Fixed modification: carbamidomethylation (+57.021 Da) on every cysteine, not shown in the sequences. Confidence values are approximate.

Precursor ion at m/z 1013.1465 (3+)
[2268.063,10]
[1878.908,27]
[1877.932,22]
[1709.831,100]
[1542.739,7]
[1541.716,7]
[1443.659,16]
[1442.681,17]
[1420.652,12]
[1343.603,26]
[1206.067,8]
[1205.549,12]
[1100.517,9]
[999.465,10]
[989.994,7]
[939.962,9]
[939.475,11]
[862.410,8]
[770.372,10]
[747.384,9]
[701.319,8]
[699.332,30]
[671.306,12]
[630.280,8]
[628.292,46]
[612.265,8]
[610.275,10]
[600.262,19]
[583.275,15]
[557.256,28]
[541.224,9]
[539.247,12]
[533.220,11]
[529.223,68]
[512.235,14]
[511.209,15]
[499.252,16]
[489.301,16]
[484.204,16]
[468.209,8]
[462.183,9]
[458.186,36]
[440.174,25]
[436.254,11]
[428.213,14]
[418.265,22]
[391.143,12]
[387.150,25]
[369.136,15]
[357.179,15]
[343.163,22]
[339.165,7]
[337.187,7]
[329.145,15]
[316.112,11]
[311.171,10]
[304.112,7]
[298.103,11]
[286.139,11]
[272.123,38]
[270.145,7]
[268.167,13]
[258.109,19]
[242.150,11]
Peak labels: {"418.265": "y4+", "489.301": "y5+", "747.384": "y7+", "862.410": "y8+", "999.465": "y9+", "1100.517": "y10+", "1343.603": "y12+", "1442.681": "y13+", "1541.716": "y14+", "1709.831": "y16+", "1877.932": "y18+", "939.475": "y18++", "989.994": "y19++", "2268.063": "y22+", "1205.549": "y24++", "272.123": "b3+", "343.163": "b4+", "458.186": "b5+", "529.223": "b6+", "628.292": "b7+", "699.332": "b8+", "770.372": "b9+", "440.174": "b5-H2O+", "511.209": "b6-H2O+", "610.275": "b7-H2O+", "242.150": "AVA internal", "258.109": "ADA internal", "268.167": "PAV internal", "270.145": "TPA internal", "286.139": "DAV internal", "298.103": "EAD-H2O internal", "304.112": "SDT internal", "316.112": "EAD internal", "337.187": "PAPA internal", "357.179": "ADAV internal", "387.150": "AEAD internal", "391.143": "SSDT internal", "436.254": "PAPAV internal"}
Interpretation: AAEADAVAASSDTPAPAVVNETHDEEAKASL
Reliability: secure, 99%
Molecular formula: C126H201N35O52
Monoisotopic mass: 3036.4160 Da
Mass error: +0.6 ppm
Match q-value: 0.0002
Protein match: THUMP domain-containing protein (BJF96_g10024, A0A2J8BPF2)
Species: Verticillium dahliae

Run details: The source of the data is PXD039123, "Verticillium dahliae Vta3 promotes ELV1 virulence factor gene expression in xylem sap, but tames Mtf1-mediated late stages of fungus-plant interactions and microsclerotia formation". The sample material stems from Verticillium dahliae JR2. Recorded for this sample: strain: JR2; material: mycelium; medium: potato dextrose medium; time: 5 days growth; extract: GFP-Trap pull-down eluate. The protease used was trypsin. The peptides were measured on Q Exactive HF. The peak lists were processed by MaxQuant, which moves fragments of known charge to their 1+ m/z.